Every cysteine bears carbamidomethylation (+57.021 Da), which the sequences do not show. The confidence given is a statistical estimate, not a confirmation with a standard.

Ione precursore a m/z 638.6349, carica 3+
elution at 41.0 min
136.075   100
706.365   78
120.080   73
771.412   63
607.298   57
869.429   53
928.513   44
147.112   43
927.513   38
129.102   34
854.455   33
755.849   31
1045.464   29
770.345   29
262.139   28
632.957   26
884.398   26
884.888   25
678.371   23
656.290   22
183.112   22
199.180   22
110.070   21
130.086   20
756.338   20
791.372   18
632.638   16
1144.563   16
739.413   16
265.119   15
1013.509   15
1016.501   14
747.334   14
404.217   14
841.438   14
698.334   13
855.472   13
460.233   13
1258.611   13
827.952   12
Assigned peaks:
mz,ion
147.112,y1 +K
262.139,y2 +D
404.217,y4 +AA
656.290,y6 +HD
770.345,y7 +N
1045.464,y9 +FQ
756.338,y13++
460.233,b4
607.298,b5 +F
706.365,b6 +V
869.429,b7 +Y
1016.501,b8 +F
1144.563,b9 +Q
1258.611,b10 +N
698.334,b11++ +H
755.849,b12++ +D
791.372,b13++ +A
884.398,b15++ +AD
129.102,y1-H2O
130.086,y1-NH3
747.334,b12-NH3++
678.371,a6
841.438,a7
632.638,parent-H2O+++
632.957,parent-NH3+++
110.070,H immonium
120.080,F immonium
136.075,Y immonium
Likeliest peptide: (ac)-RGFGFVYFQNHDAADK 0.99
Formula: C88H120N24O25
Protein match: Heterogeneous nuclear ribonucleoprotein A0 (HNRNPA0, Q13151)
Position in protein: 139-154
Observed mass: 1912.883 Da
Order not fixed by the main ion series: R1-F3

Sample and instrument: The biological material was derived from Homo sapiens. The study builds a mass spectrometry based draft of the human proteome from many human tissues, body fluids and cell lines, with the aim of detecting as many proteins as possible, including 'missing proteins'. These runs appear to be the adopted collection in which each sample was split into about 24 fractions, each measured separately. Digestion: trypsin. MS/MS fragmentation: HCD.